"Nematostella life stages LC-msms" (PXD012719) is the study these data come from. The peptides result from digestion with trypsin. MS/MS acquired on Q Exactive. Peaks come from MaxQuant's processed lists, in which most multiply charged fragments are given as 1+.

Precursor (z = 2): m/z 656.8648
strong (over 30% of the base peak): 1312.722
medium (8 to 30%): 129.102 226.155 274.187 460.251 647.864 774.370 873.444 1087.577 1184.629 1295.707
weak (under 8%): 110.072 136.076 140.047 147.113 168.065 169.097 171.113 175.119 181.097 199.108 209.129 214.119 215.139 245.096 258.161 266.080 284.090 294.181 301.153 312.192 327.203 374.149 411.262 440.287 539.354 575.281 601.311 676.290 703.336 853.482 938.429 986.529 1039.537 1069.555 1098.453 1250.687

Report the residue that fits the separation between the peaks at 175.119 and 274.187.
Gap: 99.068 | Match: valine (V) | Residue mass: 99.068

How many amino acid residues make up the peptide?
12 residues in total.

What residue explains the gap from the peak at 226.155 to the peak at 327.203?
The peaks are 101.048 apart, matching threonine (T) with residue mass 101.048.

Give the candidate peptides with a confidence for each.
  KPTLVAQDGEVR, 99%

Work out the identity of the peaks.
171.113 is int VA, 175.119 is y1, 181.097 is int PT-H2O, 199.108 is int PT, 209.129 is b2-NH3, 215.139 is int TL, 226.155 is b2, 274.187 is y2, 294.181 is int PTL-H2O, 312.192 is int PTL, 327.203 is b3, 411.262 is int PTLV, 440.287 is b4, 460.251 is y4, 539.354 is b5, 575.281 is y5, 647.864 is precursor-H2O^2, 703.336 is y6, 774.370 is y7, 853.482 is b8, 873.444 is y8, 986.529 is y9, 1039.537 is b10, 1069.555 is y10-H2O, 1087.577 is y10, 1184.629 is y11, 1312.722 is precursor

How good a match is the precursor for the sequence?
Calculated m/z 656.8646 implies an error of +0.3 ppm.

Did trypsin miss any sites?
No missed cleavages.

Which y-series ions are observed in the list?
y1, y2, y4, y5, y6, y7, y8, y9, y10 and y11.

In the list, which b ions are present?
b2, b3, b4, b5, b8 and b10.